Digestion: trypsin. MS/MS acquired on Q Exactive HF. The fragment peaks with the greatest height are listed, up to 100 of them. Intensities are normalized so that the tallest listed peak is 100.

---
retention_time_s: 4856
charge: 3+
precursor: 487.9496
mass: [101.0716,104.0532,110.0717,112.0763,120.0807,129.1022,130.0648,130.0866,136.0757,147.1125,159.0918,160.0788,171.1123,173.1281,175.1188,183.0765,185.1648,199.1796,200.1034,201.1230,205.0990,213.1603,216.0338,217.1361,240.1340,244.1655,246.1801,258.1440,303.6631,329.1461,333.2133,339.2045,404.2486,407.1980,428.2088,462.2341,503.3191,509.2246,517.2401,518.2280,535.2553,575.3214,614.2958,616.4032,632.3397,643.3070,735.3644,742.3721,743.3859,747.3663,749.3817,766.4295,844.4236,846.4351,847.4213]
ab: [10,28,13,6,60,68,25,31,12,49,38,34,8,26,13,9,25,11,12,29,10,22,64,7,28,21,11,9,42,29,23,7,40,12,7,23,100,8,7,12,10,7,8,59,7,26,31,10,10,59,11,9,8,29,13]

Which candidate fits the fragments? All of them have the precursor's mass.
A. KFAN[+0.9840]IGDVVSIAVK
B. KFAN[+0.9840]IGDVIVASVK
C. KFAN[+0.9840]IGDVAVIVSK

KFAN[+0.9840]IGDVIVASVK, choice B. Match counts for b and y ions: 8 for A, 11 for B and 8 for C.

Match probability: 0.95
Assigned peaks:
503.3191	y5
129.1022	y1-H2O
120.0807	imm F
747.3663	b7
616.4032	y6
147.1125	y1
404.2486	y4
130.0866	y1-NH3
846.4351	b8
240.1340	internal-VAS-H2O
333.2133	y3
462.2341	b4
246.1801	y2
258.1440	internal-VAS
632.3397	b6
575.3214	b5